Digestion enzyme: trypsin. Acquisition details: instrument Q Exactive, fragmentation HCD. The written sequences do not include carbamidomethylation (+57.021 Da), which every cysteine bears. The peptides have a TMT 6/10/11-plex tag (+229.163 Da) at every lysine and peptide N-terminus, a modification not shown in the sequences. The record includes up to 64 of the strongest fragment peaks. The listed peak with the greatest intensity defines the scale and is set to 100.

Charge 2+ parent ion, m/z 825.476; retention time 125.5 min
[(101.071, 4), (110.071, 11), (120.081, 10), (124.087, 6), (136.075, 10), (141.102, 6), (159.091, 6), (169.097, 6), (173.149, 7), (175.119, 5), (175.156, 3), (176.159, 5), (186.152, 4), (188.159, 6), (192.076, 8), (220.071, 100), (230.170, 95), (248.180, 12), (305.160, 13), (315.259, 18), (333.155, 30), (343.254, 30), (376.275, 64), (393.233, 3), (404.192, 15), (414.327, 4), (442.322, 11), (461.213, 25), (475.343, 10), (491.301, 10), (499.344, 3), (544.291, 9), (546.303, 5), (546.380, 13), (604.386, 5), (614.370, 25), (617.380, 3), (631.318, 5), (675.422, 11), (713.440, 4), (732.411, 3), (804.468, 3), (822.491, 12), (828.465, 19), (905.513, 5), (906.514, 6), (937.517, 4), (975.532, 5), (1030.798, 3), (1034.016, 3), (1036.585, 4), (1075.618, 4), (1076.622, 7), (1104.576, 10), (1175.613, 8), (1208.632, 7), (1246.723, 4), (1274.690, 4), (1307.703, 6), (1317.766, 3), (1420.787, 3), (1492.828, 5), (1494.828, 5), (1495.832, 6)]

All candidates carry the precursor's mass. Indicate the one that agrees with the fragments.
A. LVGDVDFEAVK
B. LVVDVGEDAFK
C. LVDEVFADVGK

Choose A, LVGDVDFEAVK.

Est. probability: 99%
Identified fragments:
- 376.275: y(1)+
- 475.343: y(2)+
- 546.380: y(3)+
- 675.422: y(4)+
- 822.491: y(5)+
- 937.517: y(6)+
- 1036.585: y(7)+
- 1208.632: y(9)+
- 1307.703: y(10)+
- 343.254: b(1)+
- 442.322: b(2)+
- 499.344: b(3)+
- 614.370: b(4)+
- 713.440: b(5)+
- 828.465: b(6)+
- 975.532: b(7)+
- 1104.576: b(8)+
- 1175.613: b(9)+
- 1274.690: b(10)+
- 315.259: a(1)+
- 414.327: a(2)+
- 120.081: Imm-F
- 230.170: whole tag